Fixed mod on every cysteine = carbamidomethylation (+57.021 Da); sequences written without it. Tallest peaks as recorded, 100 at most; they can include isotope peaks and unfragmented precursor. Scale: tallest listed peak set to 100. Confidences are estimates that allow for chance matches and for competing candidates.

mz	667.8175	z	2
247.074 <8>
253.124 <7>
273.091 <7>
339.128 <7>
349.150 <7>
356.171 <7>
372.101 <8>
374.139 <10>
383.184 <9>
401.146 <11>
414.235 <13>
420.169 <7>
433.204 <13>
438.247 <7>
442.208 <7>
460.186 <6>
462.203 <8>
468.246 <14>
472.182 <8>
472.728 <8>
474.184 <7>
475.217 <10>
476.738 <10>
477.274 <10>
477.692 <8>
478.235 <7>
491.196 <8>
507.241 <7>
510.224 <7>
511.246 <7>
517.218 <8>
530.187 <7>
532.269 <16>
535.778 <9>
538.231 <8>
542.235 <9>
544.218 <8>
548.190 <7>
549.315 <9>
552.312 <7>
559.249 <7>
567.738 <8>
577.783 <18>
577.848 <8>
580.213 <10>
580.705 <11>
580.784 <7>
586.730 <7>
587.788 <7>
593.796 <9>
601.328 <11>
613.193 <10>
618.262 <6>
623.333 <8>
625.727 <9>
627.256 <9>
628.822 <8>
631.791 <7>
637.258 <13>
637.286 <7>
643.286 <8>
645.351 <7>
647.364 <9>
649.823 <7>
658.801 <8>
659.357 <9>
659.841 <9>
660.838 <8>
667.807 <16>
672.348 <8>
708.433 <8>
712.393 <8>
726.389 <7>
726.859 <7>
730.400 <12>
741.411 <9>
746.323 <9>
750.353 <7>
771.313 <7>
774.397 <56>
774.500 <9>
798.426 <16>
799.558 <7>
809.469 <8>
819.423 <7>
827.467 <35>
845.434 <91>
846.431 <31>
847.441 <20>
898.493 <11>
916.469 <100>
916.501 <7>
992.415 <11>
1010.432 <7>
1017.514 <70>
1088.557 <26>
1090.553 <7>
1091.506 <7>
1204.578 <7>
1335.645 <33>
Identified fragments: y3 +EER = 433.204; y4 +V = 532.269; y5 +L = 645.351; y6 +E = 774.397; y7 +A = 845.434; y8 +A = 916.469; y9 +T = 1017.514; y10 +A = 1088.557; b2 +MD = 247.074; y10-H2O(2+) = 535.778; b4-H2O = 401.146; b5-H2O = 472.182; y7 M+1 = 846.431; y7 M+2 = 847.441
Likeliest peptide: MDATAAELVEER
How sure: 0.99
Bonds covered: 8 of 11; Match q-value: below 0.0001; Order not shown by the fragments: M1-D2, E10-R12

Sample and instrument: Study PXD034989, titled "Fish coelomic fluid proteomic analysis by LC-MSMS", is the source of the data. Digestion: trypsin. Source instrument: timsTOF Pro.